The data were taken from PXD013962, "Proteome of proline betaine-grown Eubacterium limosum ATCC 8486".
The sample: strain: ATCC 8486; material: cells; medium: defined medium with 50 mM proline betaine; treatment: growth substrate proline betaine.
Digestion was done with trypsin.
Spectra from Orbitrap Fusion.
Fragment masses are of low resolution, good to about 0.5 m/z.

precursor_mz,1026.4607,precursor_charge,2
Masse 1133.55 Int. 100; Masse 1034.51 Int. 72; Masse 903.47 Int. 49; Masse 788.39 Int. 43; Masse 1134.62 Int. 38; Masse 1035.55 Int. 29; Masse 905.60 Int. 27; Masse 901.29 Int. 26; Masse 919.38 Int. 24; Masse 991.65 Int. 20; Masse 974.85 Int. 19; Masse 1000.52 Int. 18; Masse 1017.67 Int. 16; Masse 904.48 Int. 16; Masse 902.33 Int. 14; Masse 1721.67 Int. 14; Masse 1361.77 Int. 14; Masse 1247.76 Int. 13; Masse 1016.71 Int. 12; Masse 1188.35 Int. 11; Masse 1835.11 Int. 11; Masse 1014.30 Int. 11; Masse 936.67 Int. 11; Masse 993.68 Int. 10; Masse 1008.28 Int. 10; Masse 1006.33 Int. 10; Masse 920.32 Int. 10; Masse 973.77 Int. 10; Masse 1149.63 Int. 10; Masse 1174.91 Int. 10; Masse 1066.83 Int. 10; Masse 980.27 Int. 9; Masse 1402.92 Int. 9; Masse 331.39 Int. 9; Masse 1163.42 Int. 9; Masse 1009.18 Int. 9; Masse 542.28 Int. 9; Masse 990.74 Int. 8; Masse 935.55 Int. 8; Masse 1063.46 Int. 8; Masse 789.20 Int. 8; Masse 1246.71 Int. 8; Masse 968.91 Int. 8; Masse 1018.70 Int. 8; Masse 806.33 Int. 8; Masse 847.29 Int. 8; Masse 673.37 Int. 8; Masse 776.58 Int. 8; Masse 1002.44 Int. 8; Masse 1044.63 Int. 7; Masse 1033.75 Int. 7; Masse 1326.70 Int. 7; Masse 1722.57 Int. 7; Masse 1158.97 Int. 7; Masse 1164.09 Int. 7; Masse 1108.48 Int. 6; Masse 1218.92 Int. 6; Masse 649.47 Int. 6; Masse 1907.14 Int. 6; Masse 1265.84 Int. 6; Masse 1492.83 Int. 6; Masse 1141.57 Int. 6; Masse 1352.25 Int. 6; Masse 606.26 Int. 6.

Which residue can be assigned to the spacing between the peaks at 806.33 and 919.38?
For a gap of 113.05, the match is leucine or isoleucine (L/I), with residue mass 113.08.

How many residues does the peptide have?
Residues: 18.

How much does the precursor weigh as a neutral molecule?
(m/z − 1.00728) × 2 = 2050.907 Da.

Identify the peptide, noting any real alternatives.
ELSDDMDIVMDDDNILAK
Chance of being right: 0.99

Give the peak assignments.
331.39,y3
542.28,b5-H2O
673.37,y6
788.39,y7
789.20,y7 iso1
806.33,b7
901.29,b8-H2O
902.33,b8-H2O iso1
903.47,y8
904.48,y8 iso1
905.60,y16(2+)
919.38,b8
920.32,b8 iso1
1000.52,b9-H2O
1017.67,prec-H2O(2+)
1034.51,y9
1035.55,y9 iso1
1133.55,y10
1134.62,y10 iso1
1149.63,b10
1246.71,y11
1361.77,y12
1492.83,y13
1721.67,b15
1722.57,b15 iso1

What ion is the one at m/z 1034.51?
It is y9 at m/z 1034.51: the last 9 residues (MDDDNILAK), charge 1+.

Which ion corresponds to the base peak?
The annotation at m/z 1133.55 is y10, which stands for the last 10 residues (VMDDDNILAK), charge 1+.